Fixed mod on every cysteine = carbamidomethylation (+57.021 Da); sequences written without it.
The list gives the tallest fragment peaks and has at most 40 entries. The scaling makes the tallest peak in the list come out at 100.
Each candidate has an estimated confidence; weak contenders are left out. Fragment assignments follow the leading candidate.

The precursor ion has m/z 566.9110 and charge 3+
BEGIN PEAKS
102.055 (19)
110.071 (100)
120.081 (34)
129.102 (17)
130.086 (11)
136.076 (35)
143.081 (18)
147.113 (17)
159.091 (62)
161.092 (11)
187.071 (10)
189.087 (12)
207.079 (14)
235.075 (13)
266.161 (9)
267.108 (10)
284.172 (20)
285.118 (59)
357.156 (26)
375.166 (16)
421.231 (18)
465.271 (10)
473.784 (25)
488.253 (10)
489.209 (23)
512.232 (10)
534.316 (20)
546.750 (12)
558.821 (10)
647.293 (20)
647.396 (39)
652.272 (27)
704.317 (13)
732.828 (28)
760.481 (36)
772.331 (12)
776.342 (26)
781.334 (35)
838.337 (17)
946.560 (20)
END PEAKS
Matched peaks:
- y2, 285.118
- y4, 489.209
- y5, 652.272
- y7, 838.337
- y11++, 647.293
- y12++, 704.317
- y13++, 732.828
- b2, 235.075
- b14++, 776.342
- y2-H2O, 267.108
- a2, 207.079
- internal GE, 187.071
- immonium E, 102.055
- immonium H, 110.071
- immonium F, 120.081
- immonium Y, 136.076
Putative peptide: M[Oxidation]SGNGRELGEYGFHE
Probability: 99%
Next best: none close
PTMs: oxidation on M1
Mass error: +0.5 ppm
Backbone bonds with an ion: 8 of 14
Taxon: Homo sapiens
Stretches of unproven order: M1-S2, G5-L8, G9-E10, G12-F13
Likely also present: STWLILHHK (2+, m/z 567.82): y1 147.113, b2 189.087, y2 284.172, b3 375.166, y3 421.231, b4 488.253, y4 534.316, y5 647.396, y6 760.481, y7 946.560

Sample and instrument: The biological source of the sample is Homo sapiens. Proteomic profiling of purified human hepatocytes and the HepG2 hepatoma cell line. Runs appear to include lysate (L) and trypsin-digest (T) preparations across several sample batches. Conditions of this sample: method: Q Exactive, LC-MS/MS. Fragmentation = HCD.